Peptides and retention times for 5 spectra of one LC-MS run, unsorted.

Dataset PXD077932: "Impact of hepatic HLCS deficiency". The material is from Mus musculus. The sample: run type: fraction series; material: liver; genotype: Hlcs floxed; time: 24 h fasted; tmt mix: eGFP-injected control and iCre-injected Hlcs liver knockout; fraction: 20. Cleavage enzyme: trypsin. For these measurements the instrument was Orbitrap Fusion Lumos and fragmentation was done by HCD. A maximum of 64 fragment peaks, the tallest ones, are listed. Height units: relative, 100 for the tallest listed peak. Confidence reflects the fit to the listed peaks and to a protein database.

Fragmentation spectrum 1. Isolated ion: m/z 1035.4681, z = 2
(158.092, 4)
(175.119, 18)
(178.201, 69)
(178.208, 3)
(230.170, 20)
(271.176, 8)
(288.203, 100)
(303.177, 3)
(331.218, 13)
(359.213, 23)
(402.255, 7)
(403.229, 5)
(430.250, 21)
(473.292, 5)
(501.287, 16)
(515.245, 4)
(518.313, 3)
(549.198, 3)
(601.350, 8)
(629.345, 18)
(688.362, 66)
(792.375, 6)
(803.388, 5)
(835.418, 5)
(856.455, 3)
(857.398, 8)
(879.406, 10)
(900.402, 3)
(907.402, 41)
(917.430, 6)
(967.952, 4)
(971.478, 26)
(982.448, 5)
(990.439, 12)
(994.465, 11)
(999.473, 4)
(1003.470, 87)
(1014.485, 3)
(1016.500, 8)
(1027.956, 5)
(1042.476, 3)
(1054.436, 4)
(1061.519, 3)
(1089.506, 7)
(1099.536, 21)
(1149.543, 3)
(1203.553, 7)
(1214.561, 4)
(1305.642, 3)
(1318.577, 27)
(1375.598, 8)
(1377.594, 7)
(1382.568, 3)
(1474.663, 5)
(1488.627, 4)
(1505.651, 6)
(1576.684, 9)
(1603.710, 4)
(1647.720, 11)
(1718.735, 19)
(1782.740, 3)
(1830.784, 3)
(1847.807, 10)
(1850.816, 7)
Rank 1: (+229.16)-EAAQM(+31.99)DM(+15.99)VNDGVEDLR (probable)
Explained peaks:
288.203,y2
1003.470,prec-CH4SO++
688.362,y6
907.402,b6
1318.577,b10-CH4SO
359.213,b1
430.250,b2
1099.536,y10-CH4SO
230.170,whole tag
1718.735,b14-CH4SO
175.119,y1
629.345,b4
501.287,b3
331.218,a1
990.439,b7-CH4SO
1647.720,y15-CH4SO
879.406,a6
1576.684,y14-CH4SO
271.176,y2-NH3
601.350,a4
1375.598,b11-CH4SO
1016.500,y9
402.255,a2
1089.506,b8-CH4SO
1203.553,b9-CH4SO
1377.594,y12-CH4SO
792.375,b5
917.430,y8
1505.651,y13-CH4SO
473.292,a3
1474.663,b12-CH4SO
803.388,y7
403.229,y3
515.245,y4-NH3
1214.561,y11-CH4SO
158.092,y1-NH3
999.473,y9-NH3
1603.710,b13-CH4SO
1054.436,b7
1782.740,b14
1382.568,b10
900.402,y8-NH3
Recorded at 47.2 min

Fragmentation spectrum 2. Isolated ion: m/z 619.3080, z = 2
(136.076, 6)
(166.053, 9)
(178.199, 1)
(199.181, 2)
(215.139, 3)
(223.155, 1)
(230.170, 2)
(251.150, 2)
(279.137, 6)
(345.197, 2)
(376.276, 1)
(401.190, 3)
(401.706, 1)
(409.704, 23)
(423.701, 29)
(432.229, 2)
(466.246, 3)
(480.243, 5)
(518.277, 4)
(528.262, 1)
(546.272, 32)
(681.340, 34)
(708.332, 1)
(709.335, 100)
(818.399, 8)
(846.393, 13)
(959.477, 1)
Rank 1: (+229.16)-DSNYHLLM(+15.99) (secure)
Explained peaks:
709.335,b4
681.340,a4
546.272,b3
423.701,b5++
846.393,b5
166.053,y1
818.399,a5
136.076,imm Y
279.137,y2
480.243,b6++
518.277,a3
215.139,y2-CH4SO
345.197,b1
251.150,int(HL)
432.229,b2
230.170,whole tag
959.477,b6
223.155,int(HL-CO)
528.262,b3-H2O
Recorded at 48.4 min

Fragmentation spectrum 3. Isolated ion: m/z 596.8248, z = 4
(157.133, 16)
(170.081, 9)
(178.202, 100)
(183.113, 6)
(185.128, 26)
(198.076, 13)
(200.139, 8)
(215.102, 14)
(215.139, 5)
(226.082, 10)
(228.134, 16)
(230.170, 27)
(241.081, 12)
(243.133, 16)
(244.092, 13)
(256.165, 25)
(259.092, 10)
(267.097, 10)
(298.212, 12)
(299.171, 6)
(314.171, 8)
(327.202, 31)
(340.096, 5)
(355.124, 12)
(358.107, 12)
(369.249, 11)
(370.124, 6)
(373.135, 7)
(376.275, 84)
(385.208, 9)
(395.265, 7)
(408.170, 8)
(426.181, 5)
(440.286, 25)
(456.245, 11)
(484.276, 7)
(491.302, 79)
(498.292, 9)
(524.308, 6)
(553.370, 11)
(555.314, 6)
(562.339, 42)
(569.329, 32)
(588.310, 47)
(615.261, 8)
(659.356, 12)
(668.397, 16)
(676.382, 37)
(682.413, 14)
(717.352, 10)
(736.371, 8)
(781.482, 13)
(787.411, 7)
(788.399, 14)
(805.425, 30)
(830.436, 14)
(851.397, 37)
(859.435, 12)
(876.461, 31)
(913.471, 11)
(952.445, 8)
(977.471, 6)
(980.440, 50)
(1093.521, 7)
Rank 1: IAIAALEVLEEENLAENADK(+229.16) (secure)
Explained peaks:
376.275,y1
491.302,y2
562.339,y3
676.382,y4
876.461,y6
327.202,int(AIAA)
805.425,y5
230.170,whole tag
185.128,b2
440.286,b5
256.165,int(AIA)
157.133,a2
243.133,int(LE)
228.134,int(NL)
788.399,y5-NH3
682.413,b7
781.482,b8
244.092,int(EN)
298.212,b3
355.124,int(EEN-H2O)
859.435,y6-NH3
659.356,y4-NH3
241.081,int(EE-H2O)
553.370,b6
369.249,b4
226.082,int(EN-H2O)
259.092,int(EE)
385.208,int(AALE)
314.171,int(ALE)
200.139,int(NL-CO)
373.135,int(EEN)
787.411,y5-H2O
299.171,int(NLA)
215.139,int(LE-CO)
Recorded at 72.0 min

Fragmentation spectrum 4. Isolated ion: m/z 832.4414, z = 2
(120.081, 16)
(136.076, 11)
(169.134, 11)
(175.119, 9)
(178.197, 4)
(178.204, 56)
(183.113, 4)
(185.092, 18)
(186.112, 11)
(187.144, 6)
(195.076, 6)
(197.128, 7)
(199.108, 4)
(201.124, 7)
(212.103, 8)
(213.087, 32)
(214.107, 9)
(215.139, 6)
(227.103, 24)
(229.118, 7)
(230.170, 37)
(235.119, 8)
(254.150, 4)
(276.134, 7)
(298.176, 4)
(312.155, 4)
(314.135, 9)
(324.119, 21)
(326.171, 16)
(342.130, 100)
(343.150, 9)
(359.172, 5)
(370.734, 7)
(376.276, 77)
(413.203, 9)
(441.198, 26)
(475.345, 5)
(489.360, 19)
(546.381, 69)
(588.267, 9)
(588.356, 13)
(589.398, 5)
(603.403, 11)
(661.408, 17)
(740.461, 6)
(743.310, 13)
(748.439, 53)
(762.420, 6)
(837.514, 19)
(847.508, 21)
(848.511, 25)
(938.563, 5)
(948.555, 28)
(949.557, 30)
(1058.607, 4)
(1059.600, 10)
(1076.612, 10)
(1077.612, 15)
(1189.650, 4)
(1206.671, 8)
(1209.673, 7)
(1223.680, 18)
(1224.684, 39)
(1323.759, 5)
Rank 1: DPEVFQTVSDGLK(+229.16) (secure)
Explained peaks:
342.130,b3
376.276,y1
546.381,y3
748.439,y5
230.170,whole tag
213.087,b2
949.557,y7 iso1
948.555,y7
441.198,b4
227.103,int(PE)
847.508,y6
324.119,b3-H2O
489.360,y2
1223.680,y9
185.092,a2
661.408,y4
120.081,imm F
326.171,int(PEV)
1076.612,y8
413.203,a4
314.135,a3
588.267,b5
201.124,int(TV)
229.118,int(EV)
276.134,int(FQ)
195.076,b2-H2O
183.113,int(TV-H2O)
199.108,int(PE-CO)
1058.607,y8-H2O
Recorded at 61.7 min

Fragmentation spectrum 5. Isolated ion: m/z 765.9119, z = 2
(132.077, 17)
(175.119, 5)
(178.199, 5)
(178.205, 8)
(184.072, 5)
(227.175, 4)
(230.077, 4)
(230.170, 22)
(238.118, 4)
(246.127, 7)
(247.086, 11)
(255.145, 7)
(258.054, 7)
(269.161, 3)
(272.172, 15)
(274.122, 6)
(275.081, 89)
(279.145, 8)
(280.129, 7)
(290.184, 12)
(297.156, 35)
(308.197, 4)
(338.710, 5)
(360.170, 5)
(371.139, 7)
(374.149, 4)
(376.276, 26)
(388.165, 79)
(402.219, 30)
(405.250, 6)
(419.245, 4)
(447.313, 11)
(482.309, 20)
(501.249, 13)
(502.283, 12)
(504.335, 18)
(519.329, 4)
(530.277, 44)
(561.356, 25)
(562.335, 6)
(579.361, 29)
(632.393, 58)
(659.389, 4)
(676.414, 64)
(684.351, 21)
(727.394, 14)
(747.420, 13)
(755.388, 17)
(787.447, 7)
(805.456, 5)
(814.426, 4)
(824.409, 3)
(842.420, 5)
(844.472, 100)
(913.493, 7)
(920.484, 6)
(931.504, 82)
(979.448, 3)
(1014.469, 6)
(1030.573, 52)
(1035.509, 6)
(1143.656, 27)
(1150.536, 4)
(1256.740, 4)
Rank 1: NC(+57.02)IIVSPDAGGAK(+229.16) (secure)
Explained peaks:
844.472,y7
275.081,b2
931.504,y8
388.165,b3
632.393,y5
1030.573,y9
1143.656,y10
376.276,y1
561.356,y4
230.170,whole tag
504.335,y3
501.249,b4
747.420,y6
447.313,y2
247.086,a2
258.054,b2-NH3
371.139,b3-NH3
246.127,int(C(+57.02)I-CO)
913.493,y8-H2O
274.122,int(C(+57.02)I)
360.170,a3
1256.740,y11
227.175,int(II)
Recorded at 43.6 min